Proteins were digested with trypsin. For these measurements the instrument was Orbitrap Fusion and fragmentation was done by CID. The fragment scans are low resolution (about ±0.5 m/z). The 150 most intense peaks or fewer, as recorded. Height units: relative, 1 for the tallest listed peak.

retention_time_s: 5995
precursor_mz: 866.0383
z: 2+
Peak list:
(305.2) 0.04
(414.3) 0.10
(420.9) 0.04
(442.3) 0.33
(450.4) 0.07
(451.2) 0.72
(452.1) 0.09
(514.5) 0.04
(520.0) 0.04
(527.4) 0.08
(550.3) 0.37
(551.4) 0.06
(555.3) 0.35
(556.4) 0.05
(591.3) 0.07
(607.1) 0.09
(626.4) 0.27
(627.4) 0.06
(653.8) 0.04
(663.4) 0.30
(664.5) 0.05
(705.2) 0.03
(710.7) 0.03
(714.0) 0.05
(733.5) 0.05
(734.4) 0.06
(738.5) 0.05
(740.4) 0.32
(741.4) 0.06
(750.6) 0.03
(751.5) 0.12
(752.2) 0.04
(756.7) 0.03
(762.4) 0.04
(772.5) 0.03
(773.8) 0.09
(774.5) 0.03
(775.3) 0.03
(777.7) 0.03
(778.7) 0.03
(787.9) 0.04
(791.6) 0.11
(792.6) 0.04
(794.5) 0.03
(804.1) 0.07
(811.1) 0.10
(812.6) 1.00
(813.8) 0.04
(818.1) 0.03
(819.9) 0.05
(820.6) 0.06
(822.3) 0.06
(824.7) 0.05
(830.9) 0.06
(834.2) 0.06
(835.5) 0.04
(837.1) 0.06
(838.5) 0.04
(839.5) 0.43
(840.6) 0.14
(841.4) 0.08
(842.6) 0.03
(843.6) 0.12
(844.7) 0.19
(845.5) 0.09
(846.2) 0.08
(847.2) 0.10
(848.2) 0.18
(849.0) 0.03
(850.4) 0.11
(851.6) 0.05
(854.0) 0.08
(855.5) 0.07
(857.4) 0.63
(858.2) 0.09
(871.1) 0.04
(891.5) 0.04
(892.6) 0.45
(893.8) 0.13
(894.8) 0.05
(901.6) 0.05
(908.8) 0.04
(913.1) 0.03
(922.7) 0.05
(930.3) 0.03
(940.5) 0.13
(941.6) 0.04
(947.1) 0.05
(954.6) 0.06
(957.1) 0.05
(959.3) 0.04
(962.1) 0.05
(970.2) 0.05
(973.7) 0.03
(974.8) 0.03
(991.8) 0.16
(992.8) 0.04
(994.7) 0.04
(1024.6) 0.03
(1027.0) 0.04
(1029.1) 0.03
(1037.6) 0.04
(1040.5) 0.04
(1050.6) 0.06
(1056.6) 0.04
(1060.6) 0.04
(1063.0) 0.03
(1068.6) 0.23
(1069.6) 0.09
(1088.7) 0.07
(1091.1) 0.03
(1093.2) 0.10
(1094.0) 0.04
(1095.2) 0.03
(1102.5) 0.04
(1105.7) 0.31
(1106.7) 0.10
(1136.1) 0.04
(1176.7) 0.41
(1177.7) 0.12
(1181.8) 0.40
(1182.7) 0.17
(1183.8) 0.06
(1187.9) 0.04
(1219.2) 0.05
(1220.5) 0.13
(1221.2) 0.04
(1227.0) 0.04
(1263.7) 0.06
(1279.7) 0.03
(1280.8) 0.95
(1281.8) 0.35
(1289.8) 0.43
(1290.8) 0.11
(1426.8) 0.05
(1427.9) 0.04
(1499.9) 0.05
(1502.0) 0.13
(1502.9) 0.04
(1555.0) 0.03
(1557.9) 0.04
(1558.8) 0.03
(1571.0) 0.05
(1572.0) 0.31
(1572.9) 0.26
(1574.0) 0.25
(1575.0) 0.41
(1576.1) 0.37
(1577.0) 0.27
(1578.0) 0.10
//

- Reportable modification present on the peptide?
  Yes, the peptide is modified: a TMTpro tag on the N-terminus and a TMTpro tag on K10.

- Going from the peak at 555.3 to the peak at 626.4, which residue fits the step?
  A gap of 71.1 fits alanine (A), residue mass 71.0.

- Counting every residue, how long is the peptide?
  Residues: 10.

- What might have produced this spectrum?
  1) (+304.21)-HLANVTQLVK(+304.21) (prob. 99%)

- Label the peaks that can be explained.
    451.2 y1
  550.3 y2
  663.4 y3
  791.6 y4
  892.6 y5
  991.8 y6
  1105.7 y7
  1176.7 y8
  1289.8 y9
  442.3 b1
  555.3 b2
  626.4 b3
  740.4 b4
  839.5 b5
  940.5 b6
  1068.6 b7
  1181.8 b8
  1280.8 b9
  774.5 y4-NH3
  973.7 y6-H2O
  1088.7 y7-NH3
  1050.6 b7-H2O
  414.3 a1
  527.4 a2
  857.4 parent-H2O(2+)
  452.1 y1+i
  551.4 y2+i
  556.4 b2+i
  627.4 b3+i
  664.5 y3+i
  741.4 b4+i
  792.6 y4+i
  840.6 b5+i
  893.8 y5+i
  941.6 b6+i
  992.8 y6+i
  1069.6 b7+i
  1106.7 y7+i
  1177.7 y8+i
  1182.7 b8+i
  1281.8 b9+i
  1290.8 y9+i

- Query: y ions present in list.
  y1, y2, y3, y4, y5, y6, y7, y8 and y9.

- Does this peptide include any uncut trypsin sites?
  No missed sites.

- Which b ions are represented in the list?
  b1, b2, b3, b4, b5, b6, b7, b8 and b9.

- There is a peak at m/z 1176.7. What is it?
  m/z 1176.7 is y8: the last 8 residues (ANVTQLVK), charge 1+.